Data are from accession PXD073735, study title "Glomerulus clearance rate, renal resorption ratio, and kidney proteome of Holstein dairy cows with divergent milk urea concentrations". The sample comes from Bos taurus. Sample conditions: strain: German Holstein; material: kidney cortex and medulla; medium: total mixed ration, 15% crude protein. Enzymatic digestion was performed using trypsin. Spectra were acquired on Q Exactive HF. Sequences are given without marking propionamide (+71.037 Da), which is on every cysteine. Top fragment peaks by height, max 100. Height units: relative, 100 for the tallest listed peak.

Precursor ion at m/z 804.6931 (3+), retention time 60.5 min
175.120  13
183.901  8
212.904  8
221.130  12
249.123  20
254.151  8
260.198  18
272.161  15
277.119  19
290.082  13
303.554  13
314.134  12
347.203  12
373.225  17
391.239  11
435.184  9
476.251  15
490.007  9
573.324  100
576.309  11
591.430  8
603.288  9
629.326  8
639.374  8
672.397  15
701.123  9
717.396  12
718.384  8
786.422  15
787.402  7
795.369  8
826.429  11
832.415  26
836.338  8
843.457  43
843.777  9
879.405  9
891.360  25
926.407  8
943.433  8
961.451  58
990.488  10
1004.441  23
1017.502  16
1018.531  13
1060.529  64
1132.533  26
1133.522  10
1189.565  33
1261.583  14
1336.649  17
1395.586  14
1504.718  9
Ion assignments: 260.198 -> y2; 314.134 -> internal PSE; 573.324 -> y5; 672.397 -> y6; 786.422 -> y7; 826.429 -> y8-NH3; 843.457 -> y8; 891.360 -> b8; 1004.441 -> b9; 1017.502 -> y9; 1132.533 -> y10; 1261.583 -> y11; 1395.586 -> b12; 1504.718 -> y13-NH3
Match: DSAQKDDMIFEDCGNVPSELK, probability 99%
Modifications: only the fixed ones
Theoretical neutral mass: 2411.0621 Da
Mass error: -1.9 ppm
Matched intensity: 38%
Bonds covered: 10 of 20
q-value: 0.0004
Source protein: Sodium/potassium-transporting ATPase subunit beta (ATP1B1, G3MWR4)
Location: 114-134
Measured neutral mass: 2411.057 Da
Stretches of unproven order: D1-M8, P17-E19, L20-K21